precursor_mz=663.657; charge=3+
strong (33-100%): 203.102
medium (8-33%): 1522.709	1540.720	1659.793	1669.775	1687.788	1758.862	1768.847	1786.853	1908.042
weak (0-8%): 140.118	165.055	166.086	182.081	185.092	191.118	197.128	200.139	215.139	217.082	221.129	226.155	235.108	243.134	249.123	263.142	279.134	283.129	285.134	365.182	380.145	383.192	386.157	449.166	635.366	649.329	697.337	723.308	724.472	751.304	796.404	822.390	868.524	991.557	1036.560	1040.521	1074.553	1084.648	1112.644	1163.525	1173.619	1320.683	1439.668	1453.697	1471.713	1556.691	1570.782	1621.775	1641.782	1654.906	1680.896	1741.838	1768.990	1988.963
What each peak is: 203.102 y2 +PS, 217.082 b2 +TD, 380.145 b3 +Y, 751.304 b6 +SFH, 1163.525 b9 +KFH, 1439.668 b11 +YL, 1540.720 b12 +T, 1687.788 b13 +F, 1786.853 b14 +V, 185.092 y2-18, 796.404 y13-18(2+), 449.166 b4-18, 1522.709 b12-18, 1669.775 b13-18, 1768.847 b14-18, 723.308 a6, 1659.793 a13, 1758.862 a14, 1988.963 p, 197.128 int(VP), 215.139 int(LT), 221.129 int(TF-28), 235.108 int(SF), 249.123 int(TF), 285.134 int(FH)
Potential peptides:
* TDYSFHKFHYLTFVPS	0.99
Theoretical neutral mass: 1987.9468 Da; Explained intensity: 65%; Bonds covered: 8 of 15; Neutral mass: 1987.949 Da

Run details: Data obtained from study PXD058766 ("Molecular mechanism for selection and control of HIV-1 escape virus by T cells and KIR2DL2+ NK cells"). Species listed for the study: Homo sapiens and Human immunodeficiency virus 1. Digestion: none; peptides measured without protease treatment. Which instrument? Q Exactive HF.